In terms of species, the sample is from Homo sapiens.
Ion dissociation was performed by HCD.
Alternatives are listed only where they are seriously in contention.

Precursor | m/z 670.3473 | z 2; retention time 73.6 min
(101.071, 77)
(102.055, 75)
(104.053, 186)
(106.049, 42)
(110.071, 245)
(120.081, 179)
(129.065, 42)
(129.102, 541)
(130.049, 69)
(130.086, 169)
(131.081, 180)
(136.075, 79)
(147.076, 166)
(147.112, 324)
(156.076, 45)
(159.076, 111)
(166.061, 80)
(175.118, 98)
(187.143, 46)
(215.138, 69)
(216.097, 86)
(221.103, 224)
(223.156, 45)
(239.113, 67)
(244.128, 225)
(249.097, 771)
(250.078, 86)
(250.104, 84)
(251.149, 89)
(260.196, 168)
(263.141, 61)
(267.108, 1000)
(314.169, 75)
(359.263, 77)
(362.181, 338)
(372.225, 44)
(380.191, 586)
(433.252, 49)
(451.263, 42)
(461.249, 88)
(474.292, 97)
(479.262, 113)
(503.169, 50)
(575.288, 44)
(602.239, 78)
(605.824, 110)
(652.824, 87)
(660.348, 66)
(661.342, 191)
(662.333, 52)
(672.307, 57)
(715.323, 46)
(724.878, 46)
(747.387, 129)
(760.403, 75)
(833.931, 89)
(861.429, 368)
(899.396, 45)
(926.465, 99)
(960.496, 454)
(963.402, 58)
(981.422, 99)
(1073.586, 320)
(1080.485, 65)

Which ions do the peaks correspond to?
147.112 [y1], 260.196 [y2], 359.263 [y3], 474.292 [y4], 660.348 [y6], 747.387 [y7], 861.429 [y8], 960.496 [y9], 1073.586 [y10], 605.824 [y11++], 267.108 [b2], 380.191 [b3], 479.262 [b4], 981.422 [b9], 1080.485 [b10], 129.102 [y1-H2O], 130.086 [y1-NH3], 249.097 [b2-H2O], 362.181 [b3-H2O], 461.249 [b4-H2O], 575.288 [b5-H2O], 963.402 [b9-H2O], 102.055 [a1], 239.113 [a2], 451.263 [a4], 661.342 [parent-H2O++], 131.081 [SA-CO internal], 159.076 [SA internal], 223.156 [HL-CO internal], 251.149 [HL internal], 110.071 [immonium H]

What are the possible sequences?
{"EHLVNSADDVIK": "99%"}

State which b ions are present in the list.
b2, b3, b4, b9 and b10.

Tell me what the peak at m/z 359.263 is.
mz=359.263; ion=y3; description=the last 3 residues (VIK), charge 1+

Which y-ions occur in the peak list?
y1, y2, y3, y4, y6, y7, y8, y9, y10 and y11.

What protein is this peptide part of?
Kinesin-like protein KIF2C (KIF2C, Q99661), residues 436 to 447.